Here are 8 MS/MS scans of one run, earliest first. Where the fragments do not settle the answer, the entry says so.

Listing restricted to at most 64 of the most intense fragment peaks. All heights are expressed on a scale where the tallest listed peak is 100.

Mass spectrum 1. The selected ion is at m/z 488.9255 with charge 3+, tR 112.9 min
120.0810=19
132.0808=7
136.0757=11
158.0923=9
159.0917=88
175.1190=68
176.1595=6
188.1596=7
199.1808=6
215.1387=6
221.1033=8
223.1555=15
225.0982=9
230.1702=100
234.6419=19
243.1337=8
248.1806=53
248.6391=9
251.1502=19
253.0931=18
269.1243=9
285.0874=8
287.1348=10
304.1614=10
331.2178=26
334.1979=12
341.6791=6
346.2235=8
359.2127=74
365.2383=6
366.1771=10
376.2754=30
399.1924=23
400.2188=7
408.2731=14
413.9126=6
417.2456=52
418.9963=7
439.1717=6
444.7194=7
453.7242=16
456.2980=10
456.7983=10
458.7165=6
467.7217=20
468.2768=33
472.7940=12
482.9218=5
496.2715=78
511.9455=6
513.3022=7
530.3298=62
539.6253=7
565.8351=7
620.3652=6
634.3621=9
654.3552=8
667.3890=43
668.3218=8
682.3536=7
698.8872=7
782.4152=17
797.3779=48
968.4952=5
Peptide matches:
1. (tmt)-EHWDHLLER with an M+1 precursor - very strong, 99%
Share of listed intensity explained: 73%
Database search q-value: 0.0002
Neutral mass: 1463.755 Da (M+1 peak)
Fragment ions: 175.1190: y1, 304.1614: y2, 417.2456: y3, 530.3298: y4, 667.3890: y5, 334.1979: y5^2, 782.4152: y6, 968.4952: y7, 359.2127: b1, 496.2715: b2, 248.6391: b2^2, 682.3536: b3, 341.6791: b3^2, 797.3779: b4, 399.1924: b4^2, 467.7217: b5^2, 158.0923: y1-NH3, 287.1348: y2-NH3, 400.2188: y3-NH3, 513.3022: y4-NH3, 458.7165: b5-H2O^2, 331.2178: a1, 468.2768: a2, 654.3552: a3, 215.1387: int. LE-CO, 223.1555: int. HL-CO, 225.0982: int. DH-CO, 243.1337: int. LE, 251.1502: int. HL, 253.0931: int. DH, 366.1771: int. DHL, 439.1717: int. HWD, 159.0917: imm W, 230.1702: tag ion

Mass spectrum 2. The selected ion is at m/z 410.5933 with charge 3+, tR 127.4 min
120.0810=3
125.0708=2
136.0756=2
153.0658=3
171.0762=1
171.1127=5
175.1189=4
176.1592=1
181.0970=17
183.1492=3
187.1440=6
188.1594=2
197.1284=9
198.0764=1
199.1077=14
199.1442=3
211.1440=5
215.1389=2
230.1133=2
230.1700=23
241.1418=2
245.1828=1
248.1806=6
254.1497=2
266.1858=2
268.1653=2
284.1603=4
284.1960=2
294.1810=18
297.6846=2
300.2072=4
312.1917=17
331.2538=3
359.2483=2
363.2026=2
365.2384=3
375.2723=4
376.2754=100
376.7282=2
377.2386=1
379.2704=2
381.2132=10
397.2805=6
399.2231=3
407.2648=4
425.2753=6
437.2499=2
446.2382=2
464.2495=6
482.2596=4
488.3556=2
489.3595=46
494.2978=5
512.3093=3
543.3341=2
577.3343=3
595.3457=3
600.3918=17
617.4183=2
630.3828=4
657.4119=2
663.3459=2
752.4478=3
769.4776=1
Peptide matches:
1. IPTISTQLK(tmt) - very strong, 99%
Share of listed intensity explained: 75%
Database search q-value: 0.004
Neutral mass: 1228.758 Da
Fragment ions: 376.2754: y1, 489.3595: y2, 245.1828: y2^2, 617.4183: y3, 211.1440: b2, 312.1917: b3, 425.2753: b4, 512.3093: b5, 359.2483: y1-NH3, 600.3918: y3-NH3, 294.1810: b3-H2O, 407.2648: b4-H2O, 494.2978: b5-H2O, 595.3457: b6-H2O, 183.1492: a2, 284.1960: a3, 397.2805: a4, 171.1127: int. PT-CO, 181.0970: int. PT-H2O, 187.1440: int. TI-CO, 197.1284: int. TI-H2O, 199.1077: int. PT, 215.1389: int. TI, 230.1133: int. TQ, 399.2231: int. PTIS, 230.1700: tag ion

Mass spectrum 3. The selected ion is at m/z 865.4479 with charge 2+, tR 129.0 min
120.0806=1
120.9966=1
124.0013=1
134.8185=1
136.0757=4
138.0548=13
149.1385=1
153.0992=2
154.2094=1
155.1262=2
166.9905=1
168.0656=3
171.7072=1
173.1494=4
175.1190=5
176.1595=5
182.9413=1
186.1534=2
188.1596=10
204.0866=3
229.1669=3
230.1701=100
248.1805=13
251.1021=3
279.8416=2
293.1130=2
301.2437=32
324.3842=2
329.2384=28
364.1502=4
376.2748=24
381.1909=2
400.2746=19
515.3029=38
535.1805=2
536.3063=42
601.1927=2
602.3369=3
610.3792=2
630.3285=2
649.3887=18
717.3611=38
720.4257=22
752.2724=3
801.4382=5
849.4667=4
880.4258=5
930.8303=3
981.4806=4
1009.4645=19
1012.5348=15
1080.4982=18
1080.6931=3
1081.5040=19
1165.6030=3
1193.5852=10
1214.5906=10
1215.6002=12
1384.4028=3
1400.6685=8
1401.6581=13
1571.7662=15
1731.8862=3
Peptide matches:
1. (tmt)-VADSDYEAIC(cam)K(tmt) with an M+1 precursor - very strong, 99%
Share of listed intensity explained: 76%
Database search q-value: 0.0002
Neutral mass: 1728.881 Da (M+1 peak)
Fragment ions: 376.2748: y1, 536.3063: y2, 649.3887: y3, 720.4257: y4, 849.4667: y5, 1012.5348: y6, 1214.5906: y8, 329.2384: b1, 400.2746: b2, 515.3029: b3, 602.3369: b4, 717.3611: b5, 880.4258: b6, 1009.4645: b7, 1080.4982: b8, 1193.5852: b9, 301.2437: a1, 293.1130: int. YE, 364.1502: int. YEA, 136.0757: imm Y, 230.1701: tag ion, 1081.5040: b8 iso1, 1215.6002: y8 iso1

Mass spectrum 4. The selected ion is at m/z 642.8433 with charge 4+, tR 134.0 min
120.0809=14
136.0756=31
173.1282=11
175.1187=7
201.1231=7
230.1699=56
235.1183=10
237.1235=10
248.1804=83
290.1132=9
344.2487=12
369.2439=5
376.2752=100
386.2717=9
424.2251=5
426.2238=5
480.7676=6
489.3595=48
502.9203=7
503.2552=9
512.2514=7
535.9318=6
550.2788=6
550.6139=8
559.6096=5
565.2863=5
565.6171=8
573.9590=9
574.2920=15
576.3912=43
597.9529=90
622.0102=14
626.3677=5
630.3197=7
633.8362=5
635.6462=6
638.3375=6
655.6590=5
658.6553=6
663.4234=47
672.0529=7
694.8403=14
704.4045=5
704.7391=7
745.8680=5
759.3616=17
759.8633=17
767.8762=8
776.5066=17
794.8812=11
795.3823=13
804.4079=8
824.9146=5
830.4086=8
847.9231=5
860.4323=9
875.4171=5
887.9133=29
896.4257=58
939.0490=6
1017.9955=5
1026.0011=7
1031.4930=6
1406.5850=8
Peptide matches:
1. (tmt)-RPGC(cam)FLC(cam)REEAADLSSLK(tmt) with an M+1 precursor - very strong, 99%
Share of listed intensity explained: 66%
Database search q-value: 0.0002
Neutral mass: 2567.344 Da (M+1 peak)
Fragment ions: 376.2752: y1, 489.3595: y2, 576.3912: y3, 663.4234: y4, 776.5066: y5, 804.4079: y12^2, 386.2717: b1, 424.2251: b5^2, 480.7676: b6^2, 426.2238: b8^3, 767.8762: b10^2, 512.2514: b10^3, 535.9318: b11^3, 559.6096: b12^3, 896.4257: b13^2, 597.9529: b13^3, 635.6462: b14^3, 630.3197: b8-NH3^2, 694.8403: b9-NH3^2, 759.3616: b10-NH3^2, 794.8812: b11-NH3^2, 887.9133: b13-NH3^2, 1031.4930: b16-NH3^2, 638.3375: parent-NH3^4, 173.1282: int. LS-CO, 201.1231: int. LS, 120.0809: imm F, 230.1699: tag ion, 759.8633: b10-NH3^2 iso1, 795.3823: b11-NH3^2 iso1

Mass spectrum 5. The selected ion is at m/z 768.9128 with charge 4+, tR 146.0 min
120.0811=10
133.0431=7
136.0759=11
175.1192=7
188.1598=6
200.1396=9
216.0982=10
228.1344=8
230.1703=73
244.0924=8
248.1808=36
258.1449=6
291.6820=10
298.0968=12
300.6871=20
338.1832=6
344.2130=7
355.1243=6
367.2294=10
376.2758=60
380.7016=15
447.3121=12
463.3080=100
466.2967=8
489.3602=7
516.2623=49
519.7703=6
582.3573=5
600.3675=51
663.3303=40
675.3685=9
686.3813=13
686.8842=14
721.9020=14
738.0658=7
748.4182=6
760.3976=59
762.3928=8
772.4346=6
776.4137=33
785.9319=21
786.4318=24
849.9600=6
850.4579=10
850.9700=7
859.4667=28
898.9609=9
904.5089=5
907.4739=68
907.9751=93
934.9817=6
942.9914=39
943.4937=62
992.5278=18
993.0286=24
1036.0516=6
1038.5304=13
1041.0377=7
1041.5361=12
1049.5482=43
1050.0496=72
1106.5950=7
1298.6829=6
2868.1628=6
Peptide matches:
1. (tmt)-NGDFLPTRLQAQQDAVNIVC(cam)HSK(tmt) with an M+3 precursor - moderate, 80%
2. (tmt)-NGDFLPTRLQAQQDAVN(deam)IVC(cam)HSK(tmt) with an M+2 precursor - very weak, 15%
Deamidation and a 13C precursor both add about 1 Da.
Neutral mass: 3071.622 Da (M+3 peak)
Fragment ions (first sequence): 376.2758: y1, 463.3080: y2, 600.3675: y3, 300.6871: y3^2, 760.3976: y4, 380.7016: y4^2, 859.4667: y5, 344.2130: b1, 516.2623: b3, 663.3303: b4, 776.4137: b5, 686.3813: b10^2, 721.9020: b11^2, 785.9319: b12^2, 849.9600: b13^2, 907.4739: b14^2, 942.9914: b15^2, 992.5278: b16^2, 1049.5482: b17^2, 582.3573: y3-H2O, 291.6820: y3-H2O^2, 898.9609: b14-NH3^2, 1041.0377: b17-NH3^2, 748.4182: a5, 200.1396: int. NI-CO, 216.0982: int. QD-CO, 228.1344: int. NI, 244.0924: int. QD, 298.0968: int. C(cam)H, 120.0811: imm F, 133.0431: imm C(cam), 230.1703: tag ion, 686.8842: b10^2 iso1, 786.4318: b12^2 iso1, 850.4579: b13^2 iso1, 907.9751: b14^2 iso1, 943.4937: b15^2 iso1, 993.0286: b16^2 iso1, 1041.5361: b17-NH3^2 iso1, 1050.0496: b17^2 iso1

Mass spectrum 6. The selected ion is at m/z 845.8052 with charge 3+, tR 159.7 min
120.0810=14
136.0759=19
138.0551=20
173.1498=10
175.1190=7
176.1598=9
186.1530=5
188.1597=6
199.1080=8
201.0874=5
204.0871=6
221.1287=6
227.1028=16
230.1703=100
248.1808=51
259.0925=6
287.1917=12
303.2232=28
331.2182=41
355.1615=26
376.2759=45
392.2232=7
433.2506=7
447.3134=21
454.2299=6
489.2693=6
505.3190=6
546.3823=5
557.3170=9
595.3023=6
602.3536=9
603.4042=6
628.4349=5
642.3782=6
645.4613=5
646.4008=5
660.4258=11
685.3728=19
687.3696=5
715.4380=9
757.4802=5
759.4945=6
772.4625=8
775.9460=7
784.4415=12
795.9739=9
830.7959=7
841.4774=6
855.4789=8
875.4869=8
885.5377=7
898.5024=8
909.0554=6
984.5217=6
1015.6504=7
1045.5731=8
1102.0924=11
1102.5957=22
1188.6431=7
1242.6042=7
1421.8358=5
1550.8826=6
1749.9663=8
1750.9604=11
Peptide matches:
1. (tmt)-TPEQVAEEEYLLQELRK(tmt) with an M+2 precursor - very strong, 99%
Share of listed intensity explained: 53%
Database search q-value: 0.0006
Neutral mass: 2534.394 Da (M+2 peak)
Fragment ions: 376.2759: y1, 645.4613: y3, 1015.6504: y6, 646.4008: y8^2, 1749.9663: y12, 875.4869: y12^2, 1102.0924: y16^2, 331.2182: b1, 557.3170: b3, 685.3728: b4, 784.4415: b5, 855.4789: b6, 984.5217: b7, 1242.6042: b9, 628.4349: y3-NH3, 757.4802: y4-NH3, 885.5377: y5-NH3, 303.2232: a1, 355.1615: int. PEQ, 454.2299: int. PEQV, 136.0759: imm Y, 230.1703: tag ion, 1102.5957: y16^2 iso1, 1750.9604: y12 iso1

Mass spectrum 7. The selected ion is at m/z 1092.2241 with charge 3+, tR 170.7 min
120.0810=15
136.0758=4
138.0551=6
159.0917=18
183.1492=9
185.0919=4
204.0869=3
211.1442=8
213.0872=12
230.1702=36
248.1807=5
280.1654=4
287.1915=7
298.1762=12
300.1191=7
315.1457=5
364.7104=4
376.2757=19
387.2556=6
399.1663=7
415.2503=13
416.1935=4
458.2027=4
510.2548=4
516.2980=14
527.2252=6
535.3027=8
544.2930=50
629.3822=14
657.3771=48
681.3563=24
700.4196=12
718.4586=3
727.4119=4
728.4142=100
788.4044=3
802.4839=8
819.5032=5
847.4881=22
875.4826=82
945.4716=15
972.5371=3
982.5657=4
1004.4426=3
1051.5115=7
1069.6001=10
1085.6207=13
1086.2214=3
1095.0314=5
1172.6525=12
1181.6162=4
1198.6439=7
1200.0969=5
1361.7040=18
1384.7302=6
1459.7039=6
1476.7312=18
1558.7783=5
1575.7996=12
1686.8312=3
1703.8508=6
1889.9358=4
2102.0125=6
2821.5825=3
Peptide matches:
1. (tmt)-GQELAFPLSPDWQVDYESYTWRK(tmt) with an M+1 precursor - very strong, 99%
Share of listed intensity explained: 95%
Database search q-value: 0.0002
Neutral mass: 3273.650 Da (M+1 peak)
Fragment ions: 376.2757: y1, 718.4586: y3, 819.5032: y4, 982.5657: y5, 1069.6001: y6, 535.3027: y6^2, 1198.6439: y7, 1361.7040: y8, 681.3563: y8^2, 1476.7312: y9, 1575.7996: y10, 788.4044: y10^2, 1703.8508: y11, 1889.9358: y12, 945.4716: y12^2, 2102.0125: y14, 1051.5115: y14^2, 1095.0314: y15^2, 1200.0969: y17^2, 287.1915: b1, 415.2503: b2, 544.2930: b3, 657.3771: b4, 728.4142: b5, 875.4826: b6, 972.5371: b7, 1085.6207: b8, 1172.6525: b9, 1384.7302: b11, 802.4839: y4-NH3, 1181.6162: y7-NH3, 1459.7039: y9-NH3, 1558.7783: y10-NH3, 1686.8312: y11-NH3, 387.2556: a2, 516.2980: a3, 629.3822: a4, 700.4196: a5, 847.4881: a6, 1086.2214: parent-NH3^3, 183.1492: int. PL-CO, 185.0919: int. SP, 211.1442: int. PL, 213.0872: int. PD, 280.1654: int. PLS-H2O, 298.1762: int. PLS, 300.1191: int. SPD, 315.1457: int. WQ, 399.1663: int. PDW, 510.2548: int. PLSPD, 527.2252: int. PDWQ, 120.0810: imm F, 136.0758: imm Y, 159.0917: imm W, 230.1702: tag ion

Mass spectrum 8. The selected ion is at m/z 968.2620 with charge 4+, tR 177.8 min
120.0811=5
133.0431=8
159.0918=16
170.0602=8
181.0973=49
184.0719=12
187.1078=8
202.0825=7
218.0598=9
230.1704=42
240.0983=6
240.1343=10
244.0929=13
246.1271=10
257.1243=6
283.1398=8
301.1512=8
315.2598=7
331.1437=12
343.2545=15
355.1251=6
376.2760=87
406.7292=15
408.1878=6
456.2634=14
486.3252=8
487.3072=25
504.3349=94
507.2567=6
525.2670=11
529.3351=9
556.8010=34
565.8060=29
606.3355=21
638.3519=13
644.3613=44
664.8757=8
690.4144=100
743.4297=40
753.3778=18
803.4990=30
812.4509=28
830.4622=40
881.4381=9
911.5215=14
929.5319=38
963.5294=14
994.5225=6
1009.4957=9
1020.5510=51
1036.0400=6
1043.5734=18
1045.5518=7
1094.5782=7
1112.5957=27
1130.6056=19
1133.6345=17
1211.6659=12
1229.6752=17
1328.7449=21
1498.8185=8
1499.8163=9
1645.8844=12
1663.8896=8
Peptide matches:
1. (tmt)-IWDVSVNSVVSTFPM(ox)GSTVLDQQLGC(cam)LWQK(tmt) with an M+1 precursor - moderate, 70%
2. (tmt)-IWDVSVNSVVSTFP(ox)MGSTVLDQQLGC(cam)LWQK(tmt) with an M+1 precursor - very weak, 15%
Positional isomers that this scan does not fully resolve.
Neutral mass: 3869.019 Da (M+1 peak)
Fragment ions (first sequence): 376.2760: y1, 504.3349: y2, 690.4144: y3, 803.4990: y4, 963.5294: y5, 1020.5510: y6, 1133.6345: y7, 343.2545: b1, 529.3351: b2, 644.3613: b3, 743.4297: b4, 830.4622: b5, 929.5319: b6, 1043.5734: b7, 1130.6056: b8, 1229.6752: b9, 1328.7449: b10, 1663.8896: b13, 486.3252: y2-H2O, 487.3072: y2-NH3, 812.4509: b5-H2O, 911.5215: b6-H2O, 1112.5957: b8-H2O, 1211.6659: b9-H2O, 1498.8185: b12-H2O, 1645.8844: b13-H2O, 315.2598: a1, 184.0719: int. NS-H2O, 187.1078: int. VS, 202.0825: int. NS, 218.0598: int. GC(cam), 244.0929: int. DQ, 257.1243: int. QQ, 283.1398: int. SVN-H2O, 301.1512: int. SVN, 331.1437: int. LGC(cam), 120.0811: imm F, 133.0431: imm C(cam), 159.0918: imm W, 230.1704: tag ion, 1499.8163: b12-H2O iso1

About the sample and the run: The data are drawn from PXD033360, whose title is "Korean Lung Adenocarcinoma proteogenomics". Source species: Homo sapiens. Conditions of this sample: material: lung tissue; clinical group: never-smoker lung adenocarcinoma without EGFR or ALK alteration; extract: tryptic peptides, high-pH reversed-phase fraction, global proteome; fraction: 1. For digestion, trypsin was used. The measurements used Q Exactive as the mass spectrometer and HCD for fragmentation.